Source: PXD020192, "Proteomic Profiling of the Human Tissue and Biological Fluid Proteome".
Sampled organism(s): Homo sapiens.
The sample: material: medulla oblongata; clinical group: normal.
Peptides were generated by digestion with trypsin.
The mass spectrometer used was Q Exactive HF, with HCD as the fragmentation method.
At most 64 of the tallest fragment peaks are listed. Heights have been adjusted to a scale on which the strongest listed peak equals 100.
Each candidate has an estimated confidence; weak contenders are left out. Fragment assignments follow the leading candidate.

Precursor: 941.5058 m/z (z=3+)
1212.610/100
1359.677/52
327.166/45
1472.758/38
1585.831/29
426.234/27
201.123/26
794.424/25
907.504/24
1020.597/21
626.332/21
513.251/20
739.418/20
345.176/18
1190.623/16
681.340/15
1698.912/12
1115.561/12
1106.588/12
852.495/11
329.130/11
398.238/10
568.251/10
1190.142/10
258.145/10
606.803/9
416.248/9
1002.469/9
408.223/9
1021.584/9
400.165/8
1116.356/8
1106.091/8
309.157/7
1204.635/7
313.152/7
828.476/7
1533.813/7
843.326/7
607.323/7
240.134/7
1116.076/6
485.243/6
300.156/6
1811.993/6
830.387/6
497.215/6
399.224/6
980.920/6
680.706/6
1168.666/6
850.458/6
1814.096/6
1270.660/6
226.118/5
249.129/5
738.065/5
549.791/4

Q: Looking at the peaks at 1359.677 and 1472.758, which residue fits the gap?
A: For a gap of 113.081, the match is leucine or isoleucine (L/I), with residue mass 113.084.

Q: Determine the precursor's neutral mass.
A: Using (m/z − 1.00728) × 3, the mass is 2821.496 Da.

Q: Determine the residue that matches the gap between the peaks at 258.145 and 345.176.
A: The gap comes to 87.031. The residue that fits is serine (S), residue mass 87.032.

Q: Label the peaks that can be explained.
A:
| m/z | ion |
|---|---|
| 201.123 | b_2 |
| 240.134 | b_3-H2O |
| 258.145 | b_3 |
| 327.166 | b_4-H2O |
| 345.176 | b_4 |
| 400.165 | int. APAC(+57.02) |
| 426.234 | b_5-H2O |
| 497.215 | int. PAPAC(+57.02) |
| 513.251 | int. PAC(+57.02)AL |
| 568.251 | int. PAPAC(+57.02)A |
| 606.803 | y_10++ |
| 626.332 | int. PAC(+57.02)ALL |
| 830.387 | y_6 |
| 1002.469 | y_8 |
| 1106.091 | y_19++ |
| 1106.588 | b_12-H2O |
| 1115.561 | y_9 |
| 1190.142 | y_21++ |
| 1212.610 | y_10 |
| 1359.677 | y_11 |
| 1472.758 | y_12 |
| 1585.831 | y_13 |
| 1698.912 | y_14 |
| 1811.993 | y_15 |

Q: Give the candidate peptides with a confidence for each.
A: SLGSVPAPAC(+57.02)ALLLLFPLTAQHENFR, 99%

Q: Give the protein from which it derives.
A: Ubiquitin carboxyl-terminal hydrolase isozyme L1 (UCHL1, P09936), residues 38 to 63.